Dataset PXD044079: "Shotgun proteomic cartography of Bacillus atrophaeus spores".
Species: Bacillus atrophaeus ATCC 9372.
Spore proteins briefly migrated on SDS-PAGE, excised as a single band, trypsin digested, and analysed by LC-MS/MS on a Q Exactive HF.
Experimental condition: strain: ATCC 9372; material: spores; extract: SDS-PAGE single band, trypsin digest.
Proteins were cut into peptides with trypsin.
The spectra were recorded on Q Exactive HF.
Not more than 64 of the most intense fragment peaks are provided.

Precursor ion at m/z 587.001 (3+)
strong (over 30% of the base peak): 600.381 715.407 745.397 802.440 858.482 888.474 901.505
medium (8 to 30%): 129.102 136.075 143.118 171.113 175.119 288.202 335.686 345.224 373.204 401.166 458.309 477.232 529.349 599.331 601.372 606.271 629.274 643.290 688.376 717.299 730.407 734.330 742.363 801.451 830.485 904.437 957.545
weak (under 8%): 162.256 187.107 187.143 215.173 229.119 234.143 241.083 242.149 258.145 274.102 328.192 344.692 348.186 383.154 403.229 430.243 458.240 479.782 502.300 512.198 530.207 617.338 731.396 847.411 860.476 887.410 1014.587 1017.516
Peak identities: 175.119: y1 +R, 288.202: y2 +L, 345.224: y3 +G, 458.309: y4 +L, 529.349: y5 +A, 600.381: y6 +A, 715.407: y7 +D, 802.440: y8 +S, 901.505: y9 +V, 1014.587: y10 +I, 617.338: b5, 688.376: b6 +A, 344.692: b6^2+, 745.397: b7 +G, 373.204: b7^2+, 858.482: b8 +I, 957.545: b9 +V, 599.331: b5-18, 335.686: b6-18^2+, 830.485: a8, 143.118: internal GI-28, 171.113: internal GI, 187.107: internal VS, 242.149: internal AGI, 274.102: internal SDA, 136.075: Y immonium
Likeliest peptide: RYPVTAGIVSDAALGLR, probability 99%
Formula: C78H131N23O23 | Monoisotopic mass: 1757.9788 Da | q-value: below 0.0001 | Protein match: Pyruvate oxidase (BATR1942_20900, A0ABN3ZHM6) | Species: Bacillus atrophaeus | Neutral mass: 1757.981 Da | Order not shown by the fragments: R1-T5
Apparently also in the isolation window: VGDEVEIIGLQEENSK, 3+, precursor 586.96. Ions: 234.143: y2, 348.186: y3, 401.166: b4, 477.232: y4, 606.271: y5, 629.274: b6, 734.330: y6, 742.363: b7, 847.411: y7, 904.437: y8, 1017.516: y9